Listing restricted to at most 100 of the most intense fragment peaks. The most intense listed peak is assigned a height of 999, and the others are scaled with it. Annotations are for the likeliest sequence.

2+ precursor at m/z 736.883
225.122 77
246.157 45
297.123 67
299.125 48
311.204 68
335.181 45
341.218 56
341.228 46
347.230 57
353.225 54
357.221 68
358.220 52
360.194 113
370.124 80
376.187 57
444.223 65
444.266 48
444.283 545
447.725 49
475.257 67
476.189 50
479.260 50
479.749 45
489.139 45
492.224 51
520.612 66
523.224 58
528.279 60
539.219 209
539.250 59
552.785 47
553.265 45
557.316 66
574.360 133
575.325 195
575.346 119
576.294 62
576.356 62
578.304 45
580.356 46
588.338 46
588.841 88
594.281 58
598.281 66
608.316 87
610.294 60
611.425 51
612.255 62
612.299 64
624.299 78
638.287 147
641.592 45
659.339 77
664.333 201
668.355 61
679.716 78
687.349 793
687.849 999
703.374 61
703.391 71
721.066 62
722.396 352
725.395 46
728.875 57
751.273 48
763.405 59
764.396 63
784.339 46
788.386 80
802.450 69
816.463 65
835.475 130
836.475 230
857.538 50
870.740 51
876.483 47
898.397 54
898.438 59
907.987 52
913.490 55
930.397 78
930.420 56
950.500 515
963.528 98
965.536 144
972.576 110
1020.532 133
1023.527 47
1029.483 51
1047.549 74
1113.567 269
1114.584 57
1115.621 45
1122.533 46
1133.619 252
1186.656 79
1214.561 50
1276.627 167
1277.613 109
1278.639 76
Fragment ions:
y3: 347.23
b3: 360.19
internal DLF: 376.19
y4: 444.28
internal PYYD: 539.22
internal YDLF: 539.25
y5-H2O: 557.32
y5: 575.33
b5: 638.29
y11 2+: 687.35
y11 2+ 13C: 687.85
y6: 722.40
y7: 835.48
b7: 898.44
y8: 950.50
b8: 1029.48
y9: 1113.57
y10: 1276.63
Top hit: VPYYDLFMPSLK, probability 70%; else VPYYDIFMPSLK, probability 25%
Leucine and isoleucine cannot be told apart here.

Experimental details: Species of origin: Homo sapiens. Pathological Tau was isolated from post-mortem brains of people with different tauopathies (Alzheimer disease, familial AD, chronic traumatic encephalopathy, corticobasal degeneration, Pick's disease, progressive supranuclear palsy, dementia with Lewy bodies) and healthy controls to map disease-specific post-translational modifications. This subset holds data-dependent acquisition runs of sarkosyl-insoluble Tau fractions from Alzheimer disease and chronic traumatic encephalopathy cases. Cortex homogenised, sarkosyl-insoluble fraction isolated by ultracentrifugation, FASP trypsin digestion with acrylamide alkylation, C18 desalting; nanoElute C18 90 min gradient on timsTOF Pro in DDA-PASEF mode. Experimental condition: material: cerebral cortex; clinical group: Alzheimer disease; extract: sarkosyl-insoluble fraction. Proteins were proteolysed with trypsin. The instrument was timsTOF Pro.